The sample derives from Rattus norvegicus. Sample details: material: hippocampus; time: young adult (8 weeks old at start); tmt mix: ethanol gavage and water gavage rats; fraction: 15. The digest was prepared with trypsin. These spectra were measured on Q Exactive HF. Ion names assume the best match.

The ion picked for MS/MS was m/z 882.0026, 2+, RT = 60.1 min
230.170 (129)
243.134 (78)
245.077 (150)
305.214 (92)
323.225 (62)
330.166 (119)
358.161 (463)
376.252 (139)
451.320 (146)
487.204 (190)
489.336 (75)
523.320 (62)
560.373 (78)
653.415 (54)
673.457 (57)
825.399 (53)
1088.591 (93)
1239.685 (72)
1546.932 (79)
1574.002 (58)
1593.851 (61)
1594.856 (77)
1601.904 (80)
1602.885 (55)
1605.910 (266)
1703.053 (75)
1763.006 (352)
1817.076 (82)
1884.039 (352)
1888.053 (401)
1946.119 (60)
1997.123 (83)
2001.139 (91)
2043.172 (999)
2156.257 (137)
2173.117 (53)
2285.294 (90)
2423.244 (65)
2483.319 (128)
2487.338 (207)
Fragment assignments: 451.320 -> y1 +K(+304.21), 376.252 -> b1 +(+304.21)-A, 523.320 -> b2 +F, 1763.006 -> prec, 305.214 -> cleaved tag
Candidate: (+304.21)-AFPSQTAGTFK(+304.21) [high, 90%]
Formula: C69[13C]14H129N15[15N]4O22
Monoisotopic mass: 1761.9911 Da
Precursor error: -0.2 ppm
Matched intensity: 13%
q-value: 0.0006
Residues whose order the peaks leave open: P3-F10